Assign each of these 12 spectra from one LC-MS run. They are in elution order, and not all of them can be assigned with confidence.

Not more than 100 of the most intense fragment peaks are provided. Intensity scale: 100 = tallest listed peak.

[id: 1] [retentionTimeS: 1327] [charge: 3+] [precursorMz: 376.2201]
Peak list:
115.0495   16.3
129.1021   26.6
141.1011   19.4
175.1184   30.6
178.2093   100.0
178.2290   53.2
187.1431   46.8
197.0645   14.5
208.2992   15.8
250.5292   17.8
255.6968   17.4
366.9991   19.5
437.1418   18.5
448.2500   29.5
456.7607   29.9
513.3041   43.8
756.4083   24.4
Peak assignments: nothing assigned
Peptide: none found

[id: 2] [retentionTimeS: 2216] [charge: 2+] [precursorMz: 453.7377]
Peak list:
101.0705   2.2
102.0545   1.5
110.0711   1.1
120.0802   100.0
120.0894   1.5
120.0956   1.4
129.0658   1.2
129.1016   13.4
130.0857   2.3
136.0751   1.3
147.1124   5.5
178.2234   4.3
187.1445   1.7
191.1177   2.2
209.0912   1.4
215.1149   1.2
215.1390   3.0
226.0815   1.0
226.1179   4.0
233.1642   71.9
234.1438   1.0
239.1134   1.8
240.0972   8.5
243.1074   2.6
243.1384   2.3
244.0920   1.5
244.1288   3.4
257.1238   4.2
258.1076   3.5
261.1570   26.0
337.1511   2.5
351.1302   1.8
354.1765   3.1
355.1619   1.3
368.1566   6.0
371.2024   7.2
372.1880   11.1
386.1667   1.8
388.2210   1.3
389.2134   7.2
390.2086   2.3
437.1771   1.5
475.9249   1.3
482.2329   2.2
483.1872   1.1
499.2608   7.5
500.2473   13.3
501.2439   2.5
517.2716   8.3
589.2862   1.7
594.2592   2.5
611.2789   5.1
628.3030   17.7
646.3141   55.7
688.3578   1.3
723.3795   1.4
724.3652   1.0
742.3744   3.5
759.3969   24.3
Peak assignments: 147.1124 -> y1 +K, 389.2134 -> y3 +QN, 517.2716 -> y4 +Q, 759.3969 -> y6 +LE, 261.1570 -> b2 +FL, 646.3141 -> b5 +EQQ, 129.1016 -> y1-H2O, 130.0857 -> y1-NH3, 244.1288 -> y2-NH3, 371.2024 -> y3-H2O, 499.2608 -> y4-H2O, 742.3744 -> y6-NH3, 372.1880 -> b3-H2O, 500.2473 -> b4-H2O, 628.3030 -> b5-H2O, 233.1642 -> a2, 215.1149 -> int QN-CO, 240.0972 -> int EQ-H2O, 243.1074 -> int QN, 257.1238 -> int QQ, 258.1076 -> int EQ, 368.1566 -> int EQQ-H2O, 386.1667 -> int EQQ, 101.0705 -> Q immonium, 102.0545 -> E immonium, 120.0802 -> F immonium
Peptide: FLEQQNK, strong
Mass error: +0.2 ppm

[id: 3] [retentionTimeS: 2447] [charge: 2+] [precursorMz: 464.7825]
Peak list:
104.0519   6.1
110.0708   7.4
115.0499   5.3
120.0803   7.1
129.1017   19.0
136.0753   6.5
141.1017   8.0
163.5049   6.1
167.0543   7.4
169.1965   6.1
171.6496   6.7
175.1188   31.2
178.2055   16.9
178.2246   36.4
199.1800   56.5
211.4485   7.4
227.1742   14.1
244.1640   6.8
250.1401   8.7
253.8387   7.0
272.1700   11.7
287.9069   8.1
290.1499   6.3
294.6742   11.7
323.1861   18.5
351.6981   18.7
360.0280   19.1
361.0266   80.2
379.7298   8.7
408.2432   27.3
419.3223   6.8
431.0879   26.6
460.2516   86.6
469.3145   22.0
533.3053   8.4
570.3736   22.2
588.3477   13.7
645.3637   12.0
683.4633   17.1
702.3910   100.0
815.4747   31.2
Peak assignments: 175.1188 -> y1 +R, 290.1499 -> y2 +D, 460.2516 -> y4 +GI, 702.3910 -> y5 +K[GG], 351.6981 -> y5^2, 815.4747 -> y6 +L, 408.2432 -> y6^2, 227.1742 -> b2 +LL, 469.3145 -> b3 +K[GG], 199.1800 -> a2
Peptide: LLK[GG]GIDR, moderate

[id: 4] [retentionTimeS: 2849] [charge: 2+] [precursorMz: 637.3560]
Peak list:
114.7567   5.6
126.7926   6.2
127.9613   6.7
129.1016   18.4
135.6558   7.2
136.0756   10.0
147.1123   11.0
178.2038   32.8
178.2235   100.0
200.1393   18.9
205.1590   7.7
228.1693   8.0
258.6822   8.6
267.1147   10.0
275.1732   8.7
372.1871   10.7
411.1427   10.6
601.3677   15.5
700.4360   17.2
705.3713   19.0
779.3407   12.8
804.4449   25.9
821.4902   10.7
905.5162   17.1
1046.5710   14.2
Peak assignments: nothing assigned
Peptide: none found

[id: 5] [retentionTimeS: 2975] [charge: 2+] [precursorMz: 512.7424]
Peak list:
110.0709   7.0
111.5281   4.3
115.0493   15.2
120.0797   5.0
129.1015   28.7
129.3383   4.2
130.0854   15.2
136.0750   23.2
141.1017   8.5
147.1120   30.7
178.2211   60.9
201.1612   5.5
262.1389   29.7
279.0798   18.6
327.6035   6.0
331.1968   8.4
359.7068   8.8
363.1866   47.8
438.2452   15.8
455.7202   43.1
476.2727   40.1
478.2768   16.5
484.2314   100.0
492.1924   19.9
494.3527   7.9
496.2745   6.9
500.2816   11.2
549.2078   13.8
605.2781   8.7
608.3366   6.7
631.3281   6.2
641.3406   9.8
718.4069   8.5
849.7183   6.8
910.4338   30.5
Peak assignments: nothing assigned
Peptide: not identified

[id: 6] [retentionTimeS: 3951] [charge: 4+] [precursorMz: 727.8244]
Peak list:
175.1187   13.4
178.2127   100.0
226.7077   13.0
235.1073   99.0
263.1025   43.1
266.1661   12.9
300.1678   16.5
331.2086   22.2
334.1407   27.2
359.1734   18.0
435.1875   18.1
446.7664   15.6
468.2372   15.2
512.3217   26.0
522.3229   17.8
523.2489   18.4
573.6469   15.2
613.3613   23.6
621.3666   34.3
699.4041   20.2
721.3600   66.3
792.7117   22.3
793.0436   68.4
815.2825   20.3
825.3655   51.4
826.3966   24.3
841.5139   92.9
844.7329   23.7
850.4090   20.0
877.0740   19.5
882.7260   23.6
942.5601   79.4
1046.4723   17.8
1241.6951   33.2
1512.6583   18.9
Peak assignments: nothing assigned
Peptide: not identified

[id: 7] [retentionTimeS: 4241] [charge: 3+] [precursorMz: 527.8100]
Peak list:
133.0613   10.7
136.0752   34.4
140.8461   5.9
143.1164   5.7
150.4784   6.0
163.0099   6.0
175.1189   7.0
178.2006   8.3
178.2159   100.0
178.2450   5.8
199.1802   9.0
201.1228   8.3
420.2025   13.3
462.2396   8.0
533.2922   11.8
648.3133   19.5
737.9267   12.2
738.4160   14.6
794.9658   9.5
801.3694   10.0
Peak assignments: nothing assigned
Peptide: unknown

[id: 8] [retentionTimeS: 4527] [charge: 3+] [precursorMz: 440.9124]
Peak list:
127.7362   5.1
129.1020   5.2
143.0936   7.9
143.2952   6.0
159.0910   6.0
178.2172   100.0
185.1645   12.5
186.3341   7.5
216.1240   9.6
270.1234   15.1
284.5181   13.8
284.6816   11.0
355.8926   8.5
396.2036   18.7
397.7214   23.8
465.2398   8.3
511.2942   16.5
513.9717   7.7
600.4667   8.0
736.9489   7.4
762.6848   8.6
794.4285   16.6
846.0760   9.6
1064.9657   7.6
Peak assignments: 511.2942 -> y4, 794.4285 -> y6 +PW, 397.7214 -> y6^2, 129.1020 -> y1-H2O, 396.2036 -> b3-H2O, 465.2398 -> b7-H2O^2, 159.0910 -> W immonium
Peptide: QWVIPWHLNK, weak

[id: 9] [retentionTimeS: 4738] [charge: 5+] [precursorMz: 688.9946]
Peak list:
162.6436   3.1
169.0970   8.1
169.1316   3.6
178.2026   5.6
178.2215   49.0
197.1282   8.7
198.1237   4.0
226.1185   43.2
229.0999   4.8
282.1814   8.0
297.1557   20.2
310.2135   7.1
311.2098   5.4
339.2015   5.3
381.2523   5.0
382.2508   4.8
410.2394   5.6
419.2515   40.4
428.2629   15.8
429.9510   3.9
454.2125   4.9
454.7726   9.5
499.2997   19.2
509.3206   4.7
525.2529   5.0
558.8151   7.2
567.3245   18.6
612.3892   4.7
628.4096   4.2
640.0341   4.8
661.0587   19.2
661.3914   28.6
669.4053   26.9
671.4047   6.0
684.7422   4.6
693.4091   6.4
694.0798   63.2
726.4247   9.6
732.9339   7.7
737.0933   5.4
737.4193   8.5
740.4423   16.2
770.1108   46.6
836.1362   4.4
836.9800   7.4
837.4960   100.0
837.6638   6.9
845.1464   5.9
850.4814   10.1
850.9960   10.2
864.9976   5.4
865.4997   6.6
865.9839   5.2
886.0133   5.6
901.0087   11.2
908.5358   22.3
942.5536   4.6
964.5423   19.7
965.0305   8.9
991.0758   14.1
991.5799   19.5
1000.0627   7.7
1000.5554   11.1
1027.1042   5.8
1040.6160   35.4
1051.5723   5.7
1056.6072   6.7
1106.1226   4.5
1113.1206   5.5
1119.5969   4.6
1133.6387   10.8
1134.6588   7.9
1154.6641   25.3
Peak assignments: nothing assigned
Peptide: no confident match

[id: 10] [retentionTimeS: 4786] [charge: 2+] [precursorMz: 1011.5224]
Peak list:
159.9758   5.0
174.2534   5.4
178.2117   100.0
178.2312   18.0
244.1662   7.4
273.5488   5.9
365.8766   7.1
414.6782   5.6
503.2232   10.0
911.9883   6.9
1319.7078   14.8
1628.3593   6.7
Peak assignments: 244.1662 -> y2 +PK, 1319.7078 -> y12
Peptide: SLPYNQPGTC[Carbamidomethyl]YTLVALPK, weak

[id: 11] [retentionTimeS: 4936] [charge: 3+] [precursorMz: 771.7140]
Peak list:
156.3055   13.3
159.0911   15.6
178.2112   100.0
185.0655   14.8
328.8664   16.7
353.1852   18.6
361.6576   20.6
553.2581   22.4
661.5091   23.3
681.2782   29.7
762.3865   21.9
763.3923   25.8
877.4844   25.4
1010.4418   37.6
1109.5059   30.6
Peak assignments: 681.2782 -> y5, 1010.4418 -> y8 +DTL, 1109.5059 -> y9 +V, 762.3865 -> b5
Peptide: VK[GG]EYQVETIVDTLC[Carbamidomethyl]TNMR, weak

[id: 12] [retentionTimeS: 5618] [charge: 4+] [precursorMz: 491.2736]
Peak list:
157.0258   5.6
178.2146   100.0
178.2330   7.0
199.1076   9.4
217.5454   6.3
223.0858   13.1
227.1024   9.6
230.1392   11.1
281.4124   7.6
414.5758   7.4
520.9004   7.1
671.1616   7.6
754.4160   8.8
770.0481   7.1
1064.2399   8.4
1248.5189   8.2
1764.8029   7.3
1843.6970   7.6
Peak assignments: nothing assigned
Peptide: none found

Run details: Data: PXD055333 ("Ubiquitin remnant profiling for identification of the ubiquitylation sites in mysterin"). Sample from Homo sapiens. The proteins underwent trypsin digestion. The mass spectrometer used was Orbitrap Fusion Lumos, with HCD as the fragmentation method.